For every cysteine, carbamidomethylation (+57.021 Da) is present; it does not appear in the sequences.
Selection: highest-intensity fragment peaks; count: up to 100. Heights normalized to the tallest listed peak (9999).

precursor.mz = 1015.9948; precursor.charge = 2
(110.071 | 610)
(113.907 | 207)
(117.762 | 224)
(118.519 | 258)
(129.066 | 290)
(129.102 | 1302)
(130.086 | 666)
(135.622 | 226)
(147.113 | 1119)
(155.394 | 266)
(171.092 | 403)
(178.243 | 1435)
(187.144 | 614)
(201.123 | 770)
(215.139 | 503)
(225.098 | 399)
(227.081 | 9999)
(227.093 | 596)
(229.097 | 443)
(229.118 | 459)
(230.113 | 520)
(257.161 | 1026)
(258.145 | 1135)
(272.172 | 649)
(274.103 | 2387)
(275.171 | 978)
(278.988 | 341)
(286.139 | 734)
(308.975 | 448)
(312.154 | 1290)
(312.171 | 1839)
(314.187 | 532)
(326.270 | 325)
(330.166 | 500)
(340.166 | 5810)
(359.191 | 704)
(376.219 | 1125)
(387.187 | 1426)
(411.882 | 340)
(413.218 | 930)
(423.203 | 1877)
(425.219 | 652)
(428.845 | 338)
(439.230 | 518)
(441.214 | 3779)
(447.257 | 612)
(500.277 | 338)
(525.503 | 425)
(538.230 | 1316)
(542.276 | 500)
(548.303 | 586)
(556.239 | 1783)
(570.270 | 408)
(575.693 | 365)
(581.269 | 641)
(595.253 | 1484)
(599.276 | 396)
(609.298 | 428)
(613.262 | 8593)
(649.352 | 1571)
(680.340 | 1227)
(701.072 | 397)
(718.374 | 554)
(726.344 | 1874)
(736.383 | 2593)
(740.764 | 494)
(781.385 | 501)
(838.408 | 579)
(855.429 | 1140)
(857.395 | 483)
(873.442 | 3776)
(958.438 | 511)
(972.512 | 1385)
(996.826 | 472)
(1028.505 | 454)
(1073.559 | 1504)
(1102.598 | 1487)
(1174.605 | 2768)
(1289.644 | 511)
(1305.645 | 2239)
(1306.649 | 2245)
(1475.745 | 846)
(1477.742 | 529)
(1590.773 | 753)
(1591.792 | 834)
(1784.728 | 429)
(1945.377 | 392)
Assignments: nothing assigned
Best match: no confident match
Neutral mass: 2029.975 Da

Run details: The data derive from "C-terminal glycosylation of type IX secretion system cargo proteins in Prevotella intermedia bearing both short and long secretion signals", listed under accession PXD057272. The sample under study is from Prevotella intermedia ATCC 25611 = DSM 20706. Sample conditions: strain: ATCC 25611; medium: brain-heart infusion and tryptic soy broth with hemin, vitamin K and cysteine; time: 24 h growth. Protein digestion was performed with trypsin. Mass spectrometer: Orbitrap Fusion Lumos.